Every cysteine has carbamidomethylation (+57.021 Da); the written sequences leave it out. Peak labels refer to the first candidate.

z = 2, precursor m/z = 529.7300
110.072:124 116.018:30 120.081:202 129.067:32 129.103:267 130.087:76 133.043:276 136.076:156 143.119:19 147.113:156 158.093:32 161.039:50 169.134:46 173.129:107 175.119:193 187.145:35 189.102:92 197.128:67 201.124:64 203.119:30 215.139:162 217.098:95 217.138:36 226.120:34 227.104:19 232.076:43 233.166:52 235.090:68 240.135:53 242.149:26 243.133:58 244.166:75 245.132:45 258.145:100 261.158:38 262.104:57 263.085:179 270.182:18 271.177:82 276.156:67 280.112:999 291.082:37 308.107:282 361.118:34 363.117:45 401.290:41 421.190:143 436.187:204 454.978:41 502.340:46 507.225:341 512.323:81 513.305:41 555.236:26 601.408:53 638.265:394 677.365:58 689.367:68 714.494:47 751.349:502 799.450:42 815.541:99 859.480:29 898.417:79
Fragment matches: 147.11 y1 +K | 276.16 y2 +E | 436.19 y3 +C | 507.23 y4 +A | 638.27 y5 +M | 751.35 y6 +L | 898.42 y7 +F | 308.11 b2 +CF | 421.19 b3 +L | 129.10 y1-H2O | 130.09 y1-NH3 | 258.15 y2-H2O | 133.04 a1 | 280.11 a2 | 217.14 int(LM-CO) | 232.08 int(AC) | 233.17 int(FL-CO) | 245.13 int(LM) | 261.16 int(FL) | 361.12 int(ACE) | 363.12 int(MAC) | 120.08 imm. F
Ranking:
1. CFLMACEK	very strong
Elemental formula: C44H71N11O13S3 | Calculated monoisotopic mass: 1057.4395 Da | Share of listed intensity explained: 62% | Backbone bonds with an ion: 7 of 7 | Protein: Cytochrome c oxidase assembly factor 7 (COA7, Q96BR5) | Position in protein: 95-102 | Taxon: Homo sapiens

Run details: Sample: Homo sapiens. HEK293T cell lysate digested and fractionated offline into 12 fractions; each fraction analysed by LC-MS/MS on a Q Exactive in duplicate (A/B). Recorded for this sample: strain: HEK293T; material: cells; method: Q Exactive, data-dependent MS/MS. Digestion protease: trypsin. Ions fragmented via HCD.